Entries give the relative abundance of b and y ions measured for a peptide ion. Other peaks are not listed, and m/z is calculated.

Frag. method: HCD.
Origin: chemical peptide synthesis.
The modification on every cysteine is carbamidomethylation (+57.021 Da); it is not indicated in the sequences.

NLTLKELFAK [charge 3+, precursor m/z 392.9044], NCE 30
147.11 70 y1
183.11 7 y3^2
218.15 84 y2
285.68 4 b5^2
365.22 91 y3
368.22 16 y6^2
424.77 14 y7^2
475.29 15 y8^2
478.30 56 y4
480.28 7 b8^2
531.83 8 y9^2
570.36 4 b5
607.34 100 y5
699.40 8 b6
735.44 21 y6
848.52 11 y7

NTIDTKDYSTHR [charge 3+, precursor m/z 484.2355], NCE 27
156.59 1 y2^2
175.12 8 y1
207.12 2 y3^2
216.10 22 b2
250.63 3 y4^2
312.18 5 y2
329.18 3 b3
332.16 10 y5^2
389.68 4 y6^2
413.23 9 y3
453.73 14 y7^2
500.26 18 y4
504.25 54 y8^2
561.76 90 y9^2
618.30 100 y10^2
663.32 13 y5
668.83 28 y11^2
778.35 24 y6
788.38 3 b7
906.44 2 y7
1007.49 3 y8
1122.52 3 y9

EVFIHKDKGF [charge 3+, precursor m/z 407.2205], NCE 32
166.09 11 y1
223.11 7 y2
229.12 1 b2
297.67 1 y5^2
351.20 6 y3
366.20 100 y6^2
422.74 39 y7^2
466.23 12 y4
496.27 38 y8^2
527.79 4 b9^2
545.81 3 y9^2
594.32 28 y5
731.38 28 y6
844.47 4 y7

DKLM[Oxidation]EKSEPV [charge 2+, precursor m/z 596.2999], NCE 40
118.09 3 y1
215.14 100 y2
244.13 13 b2
357.21 9 b3
489.23 2 b8^2
504.25 3 b4
537.76 2 b9^2
559.31 3 y5
633.29 3 b5
688.35 2 y6
761.39 2 b6
835.39 2 y7
977.46 2 b8

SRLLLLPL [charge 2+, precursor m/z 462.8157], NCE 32
229.15 100 y2
244.14 2 b2
342.24 2 y3
470.31 7 b4
583.39 42 b5
696.48 70 b6

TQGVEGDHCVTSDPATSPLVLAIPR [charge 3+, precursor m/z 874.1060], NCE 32
175.12 5 y1
230.11 26 b2
272.17 21 y2
287.14 11 b3
385.26 11 y3
386.20 5 b4
439.79 14 y8^2
456.29 23 y4
492.70 2 b9^2
542.23 2 b10^2
569.38 33 y5
617.88 7 y12^2
668.45 26 y6
693.78 10 b13^2
742.31 2 b14^2
777.83 2 b15^2
781.53 13 y7
824.35 5 b8
878.58 100 y8
965.61 41 y9
984.38 7 b9
1066.66 39 y10
1083.45 9 b10
1137.70 8 y11
1184.50 4 b11
1196.10 2 y23^2
1234.75 26 y12
1271.53 2 b12
1349.78 2 y13
1386.56 29 b13
1436.81 2 y14
1554.65 2 b15